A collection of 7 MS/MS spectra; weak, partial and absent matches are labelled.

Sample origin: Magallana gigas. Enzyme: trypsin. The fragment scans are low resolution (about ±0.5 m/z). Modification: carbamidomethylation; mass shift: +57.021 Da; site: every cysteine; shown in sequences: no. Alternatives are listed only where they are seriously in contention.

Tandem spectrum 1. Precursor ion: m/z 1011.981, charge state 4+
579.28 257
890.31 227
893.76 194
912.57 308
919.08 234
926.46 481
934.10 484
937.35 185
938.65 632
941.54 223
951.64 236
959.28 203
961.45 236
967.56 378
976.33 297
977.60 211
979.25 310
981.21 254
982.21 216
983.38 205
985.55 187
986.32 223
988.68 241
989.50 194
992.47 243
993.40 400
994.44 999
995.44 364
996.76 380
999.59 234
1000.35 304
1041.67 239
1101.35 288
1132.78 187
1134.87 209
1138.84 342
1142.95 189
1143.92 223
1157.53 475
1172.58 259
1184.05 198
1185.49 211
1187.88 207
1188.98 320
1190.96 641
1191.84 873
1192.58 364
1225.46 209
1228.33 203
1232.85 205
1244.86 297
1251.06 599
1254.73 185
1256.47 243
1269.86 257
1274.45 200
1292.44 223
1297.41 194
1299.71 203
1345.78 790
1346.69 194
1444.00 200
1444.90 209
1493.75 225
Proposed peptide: FFPYYVYNLIAGLDEEGKGVVYSFDPVGSYGSDGYR isolated at M+1
Assignment confidence: 45%
Measured neutral mass: 4043.895 Da (M+1 peak)
Peak assignments: y9 = 961.45, y11 +PV = 1157.53, b20++ = 1138.84, b22++ +VY = 1269.86, y5-H2O or y11++ = 579.28

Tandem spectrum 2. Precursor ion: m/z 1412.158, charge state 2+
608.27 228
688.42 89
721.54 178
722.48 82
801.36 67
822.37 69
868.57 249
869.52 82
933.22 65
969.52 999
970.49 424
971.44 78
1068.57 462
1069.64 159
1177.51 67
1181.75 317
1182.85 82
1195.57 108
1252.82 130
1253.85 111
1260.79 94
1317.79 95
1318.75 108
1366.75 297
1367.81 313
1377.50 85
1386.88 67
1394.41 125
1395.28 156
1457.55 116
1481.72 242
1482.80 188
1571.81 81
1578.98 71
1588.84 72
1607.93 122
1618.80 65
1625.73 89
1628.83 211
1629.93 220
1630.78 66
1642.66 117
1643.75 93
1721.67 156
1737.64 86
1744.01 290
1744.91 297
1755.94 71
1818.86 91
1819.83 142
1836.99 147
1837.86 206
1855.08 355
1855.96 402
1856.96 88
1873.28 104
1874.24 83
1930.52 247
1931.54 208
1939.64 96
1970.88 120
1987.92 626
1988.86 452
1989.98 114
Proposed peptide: no peptide assigned
Measured neutral mass: 2822.301 Da

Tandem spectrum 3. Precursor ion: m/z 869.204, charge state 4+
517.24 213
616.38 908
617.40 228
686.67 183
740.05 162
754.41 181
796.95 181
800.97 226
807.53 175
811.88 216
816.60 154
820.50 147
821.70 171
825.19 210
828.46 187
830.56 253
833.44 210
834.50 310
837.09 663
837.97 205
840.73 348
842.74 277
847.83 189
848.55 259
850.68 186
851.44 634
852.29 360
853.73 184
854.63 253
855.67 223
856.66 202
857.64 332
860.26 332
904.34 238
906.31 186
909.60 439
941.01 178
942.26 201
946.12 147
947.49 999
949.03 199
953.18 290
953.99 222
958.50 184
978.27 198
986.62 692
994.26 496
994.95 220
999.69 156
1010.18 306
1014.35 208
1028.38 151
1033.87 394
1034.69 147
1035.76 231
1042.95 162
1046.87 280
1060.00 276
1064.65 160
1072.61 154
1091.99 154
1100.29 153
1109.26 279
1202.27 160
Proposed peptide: GM[Oxidation]IWNTDLVETLELQNLMVNALQTIVAAEAR isolated at M+1
Assignment confidence: 60%
Other contenders: GM[Oxidation]IWNTDLVETLELQNLMVN[Deamidated]ALQTIVAAEAR 10%; GM[Oxidation]IWNTDLVETLELQN[Deamidated]LMVNALQTIVAAEAR 10%
Either deamidation, or the instrument picked a heavier isotope.
Measured neutral mass: 3472.787 Da (M+1 peak)
Peak assignments for the leading candidate: y5 = 517.24, y6 +V = 616.38, y8 +TI = 830.56, y9 +Q = 958.50, y16++ = 857.64, y18++ +LQ = 978.27, b7 = 834.50, b8 +L = 947.49, b17++ = 994.26, b19++ +MV = 1109.26, y6 isotope = 617.40

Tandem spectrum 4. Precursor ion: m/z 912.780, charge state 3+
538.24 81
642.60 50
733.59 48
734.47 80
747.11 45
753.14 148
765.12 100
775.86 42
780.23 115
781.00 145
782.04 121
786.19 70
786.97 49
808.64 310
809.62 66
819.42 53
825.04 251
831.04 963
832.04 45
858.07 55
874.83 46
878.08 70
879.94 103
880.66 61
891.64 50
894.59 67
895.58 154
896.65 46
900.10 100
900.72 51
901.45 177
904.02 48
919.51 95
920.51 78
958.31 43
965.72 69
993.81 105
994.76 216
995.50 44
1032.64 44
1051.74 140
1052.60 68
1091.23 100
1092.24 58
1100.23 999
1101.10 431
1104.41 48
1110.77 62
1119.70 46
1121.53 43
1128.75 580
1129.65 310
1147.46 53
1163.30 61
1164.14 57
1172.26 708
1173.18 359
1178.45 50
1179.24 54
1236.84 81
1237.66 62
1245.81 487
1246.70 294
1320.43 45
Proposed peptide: VFFSGPN[Deamidated]GNTVSPFHDIPLFANTEK
Assignment confidence: 70%
Other contenders: VFFSGPNGN[Deamidated]TVSPFHDIPLFANTEK 25%
The site of the modification is ambiguous.
Measured neutral mass: 2735.318 Da
Peak assignments for the leading candidate: y8 = 919.51, y9 +I = 1032.64, y10 +D = 1147.46, y13++ +PFH = 765.12, y14++ +S = 808.64, y15++ +V = 858.07, y17++ +NT = 965.72, y18++ +G = 993.81, y19++ +N[Deamidated] = 1051.74, y20++ +P = 1100.23, y21++ +G = 1128.75, y21+++ = 753.14, y22++ +S = 1172.26, y23++ +F = 1245.81, y23+++ = 831.04, y24+++ +F = 879.94, b5 = 538.24, b11 = 1121.53, y8-H2O = 901.45, y20-H2O++ = 1091.23, y23-H2O++ = 1236.84

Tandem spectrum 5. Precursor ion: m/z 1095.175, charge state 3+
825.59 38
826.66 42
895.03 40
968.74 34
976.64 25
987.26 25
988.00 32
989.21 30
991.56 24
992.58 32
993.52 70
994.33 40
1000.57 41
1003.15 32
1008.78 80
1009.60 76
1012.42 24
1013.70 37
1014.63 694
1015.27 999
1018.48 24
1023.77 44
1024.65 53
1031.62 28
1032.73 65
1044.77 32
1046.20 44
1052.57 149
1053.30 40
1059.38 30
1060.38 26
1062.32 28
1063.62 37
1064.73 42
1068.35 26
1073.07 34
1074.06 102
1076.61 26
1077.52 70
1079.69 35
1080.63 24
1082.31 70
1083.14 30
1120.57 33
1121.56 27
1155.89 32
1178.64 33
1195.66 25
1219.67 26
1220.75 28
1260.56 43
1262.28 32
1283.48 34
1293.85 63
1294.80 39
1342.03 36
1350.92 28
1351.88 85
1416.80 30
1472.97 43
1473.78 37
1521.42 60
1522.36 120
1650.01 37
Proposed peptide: AGLPNEDM[Oxidation]EFVQFHPTGIYGAGCLITEGSR isolated at M+1
Assignment confidence: 40%
Other contenders: AGLPN[Deamidated]EDM[Oxidation]EFVQFHPTGIYGAGCLITEGSR 25%; AGLPNEDM[Oxidation]EFVQ[Deamidated]FHPTGIYGAGCLITEGSR 15%
Measured neutral mass: 3282.503 Da (M+1 peak)
Peak assignments for the leading candidate: y9 = 992.58, y10 +A = 1063.62, y12 +YG = 1283.48, y27+++ = 1014.63, y28+++ +L = 1052.57, b11 = 1219.67, y27-H2O+++ = 1008.78

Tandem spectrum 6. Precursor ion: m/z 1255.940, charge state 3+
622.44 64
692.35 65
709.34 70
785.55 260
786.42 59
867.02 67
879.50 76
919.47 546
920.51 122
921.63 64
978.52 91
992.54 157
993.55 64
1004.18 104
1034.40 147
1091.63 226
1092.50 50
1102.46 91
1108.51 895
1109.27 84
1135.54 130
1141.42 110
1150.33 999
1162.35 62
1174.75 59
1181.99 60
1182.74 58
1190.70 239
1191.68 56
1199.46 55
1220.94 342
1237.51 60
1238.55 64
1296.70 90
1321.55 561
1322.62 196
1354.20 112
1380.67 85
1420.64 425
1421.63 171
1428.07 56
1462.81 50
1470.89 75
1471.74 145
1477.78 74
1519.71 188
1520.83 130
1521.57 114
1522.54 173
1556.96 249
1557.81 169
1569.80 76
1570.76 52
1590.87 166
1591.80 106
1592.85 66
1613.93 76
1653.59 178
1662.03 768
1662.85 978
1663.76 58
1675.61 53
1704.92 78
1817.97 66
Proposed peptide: ESLLPIATSFNTENIESWYPPGHGDVYQSIANSK isolated at M+1
Assignment confidence: 30%
Other contenders: ESLLPIATSFNTENIESWYPPGHGDVYQSIAN[Deamidated]SK 20%; ESLLPIATSFN[Deamidated]TENIESWYPPGHGDVYQSIANSK 15%; ESLLPIATSFNTENIESWYPPGHGDVYQ[Deamidated]SIANSK 15%
Measured neutral mass: 3764.798 Da (M+1 peak)
Peak assignments for the leading candidate: y15 = 1569.80, y15++ = 785.55, y16++ +Y = 867.02, y23++ = 1296.70, y26++ +SFN = 1470.89, y27++ +T = 1521.57, y28++ +A = 1556.96, y30++ +PI = 1662.03, y30+++ = 1108.51, b24++ = 1321.55, b26++ +DV = 1428.07, y9-NH3 = 992.54, y9-NH3 isotope = 993.55, y15 isotope = 1570.76

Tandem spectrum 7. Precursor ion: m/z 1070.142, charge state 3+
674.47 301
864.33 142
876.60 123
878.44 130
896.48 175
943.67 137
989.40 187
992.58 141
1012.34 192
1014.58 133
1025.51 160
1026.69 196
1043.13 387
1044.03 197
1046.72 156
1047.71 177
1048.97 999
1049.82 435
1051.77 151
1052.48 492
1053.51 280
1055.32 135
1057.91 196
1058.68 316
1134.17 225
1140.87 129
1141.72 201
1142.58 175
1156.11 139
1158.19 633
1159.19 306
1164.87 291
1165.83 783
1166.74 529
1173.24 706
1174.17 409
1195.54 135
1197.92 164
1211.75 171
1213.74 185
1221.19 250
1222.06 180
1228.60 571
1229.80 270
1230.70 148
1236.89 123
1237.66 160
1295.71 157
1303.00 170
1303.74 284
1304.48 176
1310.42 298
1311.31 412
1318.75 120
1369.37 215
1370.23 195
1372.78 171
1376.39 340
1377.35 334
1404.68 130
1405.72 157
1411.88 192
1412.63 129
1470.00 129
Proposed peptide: CPEAMFQPSFLGM[Oxidation]E[Methyl]SSGIHETSYNSIMK
Assignment confidence: 15%
Other contenders: CPEAMFQPSFLGM[Oxidation]ESSGIHE[Methyl]TSYNSIMK 10%; CPE[Methyl]AMFQPSFLGM[Oxidation]ESSGIHETSYNSIMK 5%
The site of the modification is ambiguous.
Measured neutral mass: 3207.404 Da
Peak assignments for the leading candidate: y21++ = 1173.24, y24++ +MFQ = 1376.39, y25++ +A = 1411.88, b7 = 864.33, b10 +PSF = 1195.54